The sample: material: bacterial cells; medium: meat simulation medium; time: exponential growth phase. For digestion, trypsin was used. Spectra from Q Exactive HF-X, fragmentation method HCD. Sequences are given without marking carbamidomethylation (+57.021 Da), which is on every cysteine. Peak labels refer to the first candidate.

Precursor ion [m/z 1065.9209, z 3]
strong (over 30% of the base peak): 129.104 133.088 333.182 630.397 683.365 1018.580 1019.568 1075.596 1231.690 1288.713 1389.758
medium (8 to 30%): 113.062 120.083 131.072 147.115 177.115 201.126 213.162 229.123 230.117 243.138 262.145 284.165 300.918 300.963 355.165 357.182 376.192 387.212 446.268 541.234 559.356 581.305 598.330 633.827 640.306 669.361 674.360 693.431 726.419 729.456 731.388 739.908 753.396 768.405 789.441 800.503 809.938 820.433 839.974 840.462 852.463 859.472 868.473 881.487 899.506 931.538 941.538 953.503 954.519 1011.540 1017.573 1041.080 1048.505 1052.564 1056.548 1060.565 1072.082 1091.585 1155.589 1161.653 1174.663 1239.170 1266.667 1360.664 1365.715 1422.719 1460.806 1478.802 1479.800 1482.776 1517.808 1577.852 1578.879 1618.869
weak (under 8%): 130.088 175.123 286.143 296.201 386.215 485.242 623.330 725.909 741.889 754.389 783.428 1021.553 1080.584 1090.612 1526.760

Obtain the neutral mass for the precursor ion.
Taking the proton mass 1.00728 off the m/z and then multiplying by 3 gives 3194.741 Da.

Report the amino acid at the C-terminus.
K = lysine.

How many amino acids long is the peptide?
Peptide length = 33 residues.

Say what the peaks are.
147.115 = y1; 262.145 = y2; 333.182 = y3; 446.268 = y4; 559.356 = y5; 630.397 = y6; 729.456 = y7; 800.503 = y8; 931.538 = y9; 1018.580 = y10; 1075.596 = y11; 1174.663 = y12; 1231.690 = y13; 1288.713 = y14; 1389.758 = y15; 1460.806 = y16; 1517.808 = y17; 1618.869 = y18; 809.938 = y18^2; 859.472 = y19^2; 243.138 = b2; 485.242 = b5; 598.330 = b6; 726.419 = b7; 1080.584 = b10; 1266.667 = b12; 633.827 = b12^2; 1365.715 = b13; 683.365 = b13^2; 1478.802 = b14; 739.908 = b14^2; 1577.852 = b15; 789.441 = b15^2; 839.974 = b16^2; 868.473 = b17^2; 954.519 = b19^2; 1011.540 = b21^2; 129.104 = y1-H2O; 130.088 = y1-NH3; 1021.553 = y22-NH3^2; 581.305 = b6-NH3; 674.360 = b13-H2O^2; 731.388 = b14-NH3^2; 1052.564 = b22-NH3^2; 201.126 = VT internal; 213.162 = VL internal; 229.123 = EV internal; 230.117 = TGA internal; 286.143 = GEV internal; 355.165 = PEQ internal; 541.234 = PEQGE internal; 640.306 = PEQGEV internal; 1479.800 = b14 iso1

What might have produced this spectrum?
#1 LEANGLKPEQGEVLVTGATGGVGSMAVALLADK (confidence 99%)

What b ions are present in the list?
b2, b5, b6, b7, b10, b12, b13, b14, b15, b16, b17, b19 and b21.